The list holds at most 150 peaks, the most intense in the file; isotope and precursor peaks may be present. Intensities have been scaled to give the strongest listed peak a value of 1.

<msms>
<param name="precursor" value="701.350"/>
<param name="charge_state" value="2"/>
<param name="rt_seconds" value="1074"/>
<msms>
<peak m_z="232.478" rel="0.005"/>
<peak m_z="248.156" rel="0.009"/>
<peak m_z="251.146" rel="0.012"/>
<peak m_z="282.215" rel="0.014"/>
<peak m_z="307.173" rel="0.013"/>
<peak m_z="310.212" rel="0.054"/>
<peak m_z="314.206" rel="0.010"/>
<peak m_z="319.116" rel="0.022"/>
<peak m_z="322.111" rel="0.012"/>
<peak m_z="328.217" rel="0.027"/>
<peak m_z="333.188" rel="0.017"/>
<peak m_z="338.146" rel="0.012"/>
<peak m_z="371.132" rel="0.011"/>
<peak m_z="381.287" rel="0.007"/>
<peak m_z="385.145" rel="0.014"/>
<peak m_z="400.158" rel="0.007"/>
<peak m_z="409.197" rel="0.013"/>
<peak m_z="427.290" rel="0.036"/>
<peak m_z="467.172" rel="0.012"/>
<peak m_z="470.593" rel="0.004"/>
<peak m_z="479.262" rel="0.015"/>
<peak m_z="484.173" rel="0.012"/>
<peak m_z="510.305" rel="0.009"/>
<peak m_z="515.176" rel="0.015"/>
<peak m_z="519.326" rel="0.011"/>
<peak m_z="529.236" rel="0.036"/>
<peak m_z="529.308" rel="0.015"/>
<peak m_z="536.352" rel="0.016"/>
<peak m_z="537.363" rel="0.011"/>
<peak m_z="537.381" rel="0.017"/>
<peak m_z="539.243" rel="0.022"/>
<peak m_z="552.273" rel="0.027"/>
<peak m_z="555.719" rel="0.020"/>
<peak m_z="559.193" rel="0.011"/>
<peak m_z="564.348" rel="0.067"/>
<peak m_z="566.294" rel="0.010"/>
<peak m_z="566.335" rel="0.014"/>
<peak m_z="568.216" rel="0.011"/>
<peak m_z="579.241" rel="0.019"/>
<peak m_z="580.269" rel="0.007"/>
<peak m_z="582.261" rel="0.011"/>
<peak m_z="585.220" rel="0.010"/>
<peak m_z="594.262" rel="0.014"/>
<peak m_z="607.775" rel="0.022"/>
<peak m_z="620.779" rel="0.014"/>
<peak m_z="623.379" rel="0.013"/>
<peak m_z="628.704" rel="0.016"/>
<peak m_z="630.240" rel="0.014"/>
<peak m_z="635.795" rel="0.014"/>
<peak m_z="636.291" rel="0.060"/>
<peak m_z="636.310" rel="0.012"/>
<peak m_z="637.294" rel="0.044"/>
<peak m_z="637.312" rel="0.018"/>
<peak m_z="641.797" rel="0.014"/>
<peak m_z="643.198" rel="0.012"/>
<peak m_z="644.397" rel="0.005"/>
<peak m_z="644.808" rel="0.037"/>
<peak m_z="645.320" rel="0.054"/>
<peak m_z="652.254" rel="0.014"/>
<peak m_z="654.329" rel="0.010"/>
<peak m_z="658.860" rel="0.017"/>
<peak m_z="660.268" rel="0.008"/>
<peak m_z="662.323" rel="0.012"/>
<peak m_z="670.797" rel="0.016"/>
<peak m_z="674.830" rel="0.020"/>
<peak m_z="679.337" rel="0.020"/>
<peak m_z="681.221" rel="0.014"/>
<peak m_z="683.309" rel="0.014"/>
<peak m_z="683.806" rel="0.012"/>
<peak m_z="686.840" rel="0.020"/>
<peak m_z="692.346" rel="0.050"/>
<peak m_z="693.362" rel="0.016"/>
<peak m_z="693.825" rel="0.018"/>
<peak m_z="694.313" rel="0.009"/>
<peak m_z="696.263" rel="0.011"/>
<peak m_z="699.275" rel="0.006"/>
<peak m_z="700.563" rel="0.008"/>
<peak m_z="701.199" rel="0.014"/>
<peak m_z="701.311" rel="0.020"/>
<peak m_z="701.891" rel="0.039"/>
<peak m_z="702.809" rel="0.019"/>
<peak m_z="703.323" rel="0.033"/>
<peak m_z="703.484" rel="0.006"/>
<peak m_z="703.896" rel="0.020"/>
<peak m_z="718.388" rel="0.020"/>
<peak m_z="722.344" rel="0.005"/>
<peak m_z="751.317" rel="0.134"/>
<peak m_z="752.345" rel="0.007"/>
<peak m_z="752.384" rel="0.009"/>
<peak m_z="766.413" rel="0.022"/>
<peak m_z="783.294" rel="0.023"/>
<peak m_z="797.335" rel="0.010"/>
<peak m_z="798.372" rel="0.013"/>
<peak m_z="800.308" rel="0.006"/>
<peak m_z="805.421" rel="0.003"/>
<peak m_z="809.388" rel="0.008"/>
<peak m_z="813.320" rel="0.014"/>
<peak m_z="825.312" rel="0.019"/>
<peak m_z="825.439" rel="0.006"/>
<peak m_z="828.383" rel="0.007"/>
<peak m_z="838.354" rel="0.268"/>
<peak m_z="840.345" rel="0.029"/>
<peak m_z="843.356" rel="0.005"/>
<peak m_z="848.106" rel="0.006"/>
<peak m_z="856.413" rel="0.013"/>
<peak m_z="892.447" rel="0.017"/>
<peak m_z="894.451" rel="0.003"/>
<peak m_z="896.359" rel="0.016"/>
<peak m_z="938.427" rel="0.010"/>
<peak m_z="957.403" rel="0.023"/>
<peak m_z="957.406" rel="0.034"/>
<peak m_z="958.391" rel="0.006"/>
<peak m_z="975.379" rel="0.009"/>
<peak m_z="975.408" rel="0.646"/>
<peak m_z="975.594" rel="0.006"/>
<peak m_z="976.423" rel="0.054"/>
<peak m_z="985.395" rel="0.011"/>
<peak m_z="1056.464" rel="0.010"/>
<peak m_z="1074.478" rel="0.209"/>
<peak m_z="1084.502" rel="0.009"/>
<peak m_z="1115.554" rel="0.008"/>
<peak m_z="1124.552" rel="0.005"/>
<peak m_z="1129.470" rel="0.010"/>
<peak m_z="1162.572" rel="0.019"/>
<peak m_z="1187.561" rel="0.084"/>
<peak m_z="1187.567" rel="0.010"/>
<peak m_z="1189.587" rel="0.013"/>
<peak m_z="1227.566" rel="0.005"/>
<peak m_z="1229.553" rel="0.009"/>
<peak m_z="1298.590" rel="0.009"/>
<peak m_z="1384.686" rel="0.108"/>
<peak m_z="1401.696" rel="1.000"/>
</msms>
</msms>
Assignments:
636.291 y6
751.317 y7 +D
838.354 y8 +S
975.408 y9 +H
1074.478 y10 +V
1187.567 y11 +L
644.808 y12^2 +T
328.217 b3 +LTL
427.290 b4 +V
564.348 b5 +H
766.413 b7 +SD
1227.566 b12
957.403 y9-H2O
958.391 y9-NH3
1056.464 y10-H2O
529.236 y10-NH3^2
635.795 y12-H2O^2
310.212 b3-H2O
805.421 b8-H2O
892.447 b9-H2O
536.352 a5
692.346 p-H2O^2
1401.696 p
314.206 int TLV
637.294 y6 M+1
Top hit: LTLVHSDGSETSR
Chance of being right: 0.99
Other possibilities: none
Mods: none | Calculated mass: 1400.6896 Da | Matched intensity: 63% | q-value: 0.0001 | Order taken from the database: G8-S12

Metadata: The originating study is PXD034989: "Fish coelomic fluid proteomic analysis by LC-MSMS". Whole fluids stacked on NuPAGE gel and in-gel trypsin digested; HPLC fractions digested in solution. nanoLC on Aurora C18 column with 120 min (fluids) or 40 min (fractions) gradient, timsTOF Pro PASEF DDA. For digestion, trypsin was used. Tandem mass spectra were obtained on timsTOF Pro.